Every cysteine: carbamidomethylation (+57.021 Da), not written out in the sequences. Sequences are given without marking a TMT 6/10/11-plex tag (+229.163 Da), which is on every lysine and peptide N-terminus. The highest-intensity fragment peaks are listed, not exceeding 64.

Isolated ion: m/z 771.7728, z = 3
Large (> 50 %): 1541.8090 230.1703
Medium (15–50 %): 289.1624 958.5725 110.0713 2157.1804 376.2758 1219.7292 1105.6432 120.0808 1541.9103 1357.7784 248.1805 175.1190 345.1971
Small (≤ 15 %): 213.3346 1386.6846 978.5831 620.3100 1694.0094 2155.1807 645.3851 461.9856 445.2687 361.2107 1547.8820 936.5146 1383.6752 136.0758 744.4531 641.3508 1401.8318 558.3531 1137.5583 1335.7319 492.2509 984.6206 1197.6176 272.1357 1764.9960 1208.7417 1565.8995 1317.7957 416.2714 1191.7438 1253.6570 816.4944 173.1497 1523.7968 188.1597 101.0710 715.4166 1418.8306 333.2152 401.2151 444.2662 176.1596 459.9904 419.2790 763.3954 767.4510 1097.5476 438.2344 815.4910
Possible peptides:
#1 MMQPFNKPSGTFIK | 0.90
PTMs: only the fixed ones; Elemental formula: C98[13C]12H176N21[15N]3O25S2; Calculated monoisotopic mass: 2312.2994 Da; Precursor mass error: -1.2 ppm; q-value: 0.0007; Neutral mass: 2312.297 Da; Residues whose order the peaks leave open: P4-K7, P8-I13
Interpreted peaks:
cleaved tag	230.1703
y(1)	376.2758
immonium F	120.0808
y(7)	978.5831
b(3)	620.3100
y(11)	1694.0094
b(1)	361.2107
b(7)	1335.7319
b(2)	492.2509
immonium Q	101.0710
a(1)	333.2152

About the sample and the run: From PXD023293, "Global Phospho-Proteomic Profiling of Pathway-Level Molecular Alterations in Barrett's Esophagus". The biological material was derived from Homo sapiens. Recorded for this sample: material: esophageal biopsy; multiplexed: Barrett's esophagus, paired adjacent normal and non-Barrett's control biopsies. Proteins were cut into peptides with trypsin. Spectra from Q Exactive HF-X. These are deconvoluted peaks, so an ion of higher charge, the precursor included, can appear at its 1+ m/z.